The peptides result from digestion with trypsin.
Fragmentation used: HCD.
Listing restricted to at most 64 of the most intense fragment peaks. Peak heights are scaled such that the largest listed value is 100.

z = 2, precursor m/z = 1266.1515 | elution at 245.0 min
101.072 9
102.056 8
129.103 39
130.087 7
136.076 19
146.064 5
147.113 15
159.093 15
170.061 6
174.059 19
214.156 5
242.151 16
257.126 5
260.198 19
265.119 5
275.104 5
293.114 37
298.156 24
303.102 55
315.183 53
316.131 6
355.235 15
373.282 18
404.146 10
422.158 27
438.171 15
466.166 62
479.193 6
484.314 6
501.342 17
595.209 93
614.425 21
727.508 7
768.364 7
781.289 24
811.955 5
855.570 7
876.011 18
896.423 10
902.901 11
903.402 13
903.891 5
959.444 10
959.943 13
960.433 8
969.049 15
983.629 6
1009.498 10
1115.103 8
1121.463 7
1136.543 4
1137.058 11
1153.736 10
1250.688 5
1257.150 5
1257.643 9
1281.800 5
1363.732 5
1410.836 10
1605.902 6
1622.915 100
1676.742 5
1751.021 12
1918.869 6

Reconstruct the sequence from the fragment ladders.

The neutral mass is 2530.288 Da for the 2+ precursor at m/z 1266.1515.

Take water plus a proton (19.018) as the start and read the y series from the C-terminus:
y1 147.113: +128.095 = K
y2 260.198: +113.085 = L/I
y3 373.282: +113.084 = L/I
y4 501.342: +128.060 = Q
y5 614.425: +113.083 = L/I
y6 727.508: +113.083 = L/I
y7 855.570: +128.062 = Q
y8 983.629: +128.059 = Q
y10 1153.736: +170.107 = a gap that may be A + V, or G + L/I (this step gives no order)
y11 1281.800: +128.064 = Q
y12 1410.836: +129.036 = E
y14 1622.915: +212.079 = a gap that may be D + P (this step gives no order)
y15 1751.021: +128.106 = K
Subtracting the last y ion from MH+: 780.27 = a gap, not read here

b series, reading in from the N-terminus, initial value a proton (1.007):
b1 174.059: +173.052 = M with the terminal +42.01
b2 303.102: +129.043 = E
b3 466.166: +163.064 = Y
b4 595.209: +129.043 = E
b5 781.289: +186.080 = W
b? 1121.463: +340.174 = a gap, not read here
b? 1676.742: +555.279 = a gap, not read here

That gives (+42.01)-MEYEWK{212.079}EQ{170.107}QQLLQLLK; these steps do not settle the rest. L stands for leucine or isoleucine, which have the same mass.

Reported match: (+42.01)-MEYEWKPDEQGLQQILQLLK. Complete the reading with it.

212.079 = PD (calculated 212.080)
170.107 = GL (calculated 170.106)
The peptide's calculated mass is 2530.278 Da.

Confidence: very strong
Annotated peaks: imm Q at 101.072, imm E at 102.056, y(1)-H2O at 129.103, y(1)-NH3 at 130.087, imm Y at 136.076, a(1) at 146.064, y(1) at 147.113, imm W at 159.093, b(1) at 174.059, int LQ-CO at 214.156, int LQ at 242.151, int QQ at 257.126, y(2) at 260.198, int EY-CO at 265.119, a(2) at 275.104, int EY at 293.114, b(2) at 303.102, int WK at 315.183, int EW at 316.131, int QIL at 355.235, y(3) at 373.282, int EYE-H2O at 404.146, int EYE at 422.158, a(3) at 438.171, b(3) at 466.166, int YEW at 479.193, y(4)-NH3 at 484.314, y(4) at 501.342, b(4) at 595.209, y(5) at 614.425, y(6) at 727.508, b(5) at 781.289, y(14)++ at 811.955, y(7) at 855.570, y(15)++ at 876.011, b(14)++ at 902.901, b(14)++ isotope at 903.402, b(15)++ at 959.444, b(15)++ isotope at 959.943, y(16)++ at 969.049, y(8) at 983.629, y(18)++ at 1115.103, b(8) at 1121.463, y(10) at 1153.736, prec-H2O++ at 1257.150, prec-NH3++ at 1257.643, y(11) at 1281.800, y(12) at 1410.836, y(14)-NH3 at 1605.902, y(14) at 1622.915, b(13) at 1676.742, y(15) at 1751.021